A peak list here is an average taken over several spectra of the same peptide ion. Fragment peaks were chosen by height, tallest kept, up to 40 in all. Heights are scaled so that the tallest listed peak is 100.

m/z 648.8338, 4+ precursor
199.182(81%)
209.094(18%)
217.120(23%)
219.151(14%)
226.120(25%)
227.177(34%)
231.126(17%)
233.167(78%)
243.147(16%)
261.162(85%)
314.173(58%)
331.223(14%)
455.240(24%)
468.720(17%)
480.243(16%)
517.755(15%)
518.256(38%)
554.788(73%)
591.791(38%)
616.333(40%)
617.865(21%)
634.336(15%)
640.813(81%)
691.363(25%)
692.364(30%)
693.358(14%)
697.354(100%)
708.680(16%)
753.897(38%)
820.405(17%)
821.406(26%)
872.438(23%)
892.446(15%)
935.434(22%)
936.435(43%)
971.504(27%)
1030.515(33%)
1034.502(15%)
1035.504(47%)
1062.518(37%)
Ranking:
  ILNKPMNM(ox)QLLGDAQPHTGGERR | about even
  ILNKPM(ox)NMQLLGDAQPHTGGERR | less likely
Too few site-determining ions to place the modification firmly.
Source protein: ATP-dependent RNA helicase DeaD (deaD, P0A9P6)
Taxon: Escherichia coli
Marked peaks, assuming the first:
199.182(81%) <a2>
209.094(18%) <none>
217.120(23%) <none>
219.151(14%) <none>
226.120(25%) <internal QP>
227.177(34%) <b2>
231.126(17%) <none>
233.167(78%) <none>
243.147(16%) <internal NK>
261.162(85%) <none>
314.173(58%) <none>
331.223(14%) <y2>
455.240(24%) <y8(2+)>
468.720(17%) <none>
480.243(16%) <none>
517.755(15%) <none>
518.256(38%) <none>
554.788(73%) <y10(2+)>
591.791(38%) <none>
616.333(40%) <none>
617.865(21%) <none>
634.336(15%) <none>
640.813(81%) <y12(2+)>
691.363(25%) <none>
692.364(30%) <none>
693.358(14%) <none>
697.354(100%) <y13(2+)>
708.680(16%) <y19(3+)>
753.897(38%) <y14(2+)>
820.405(17%) <none>
821.406(26%) <none>
872.438(23%) <none>
892.446(15%) <y8-NH3>
935.434(22%) <none>
936.435(43%) <none>
971.504(27%) <none>
1030.515(33%) <y19-CH4SO(2+)>
1034.502(15%) <none>
1035.504(47%) <none>
1062.518(37%) <y19(2+)>

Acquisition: The origin of the sample is Escherichia coli. MS2 fragmentation method: HCD.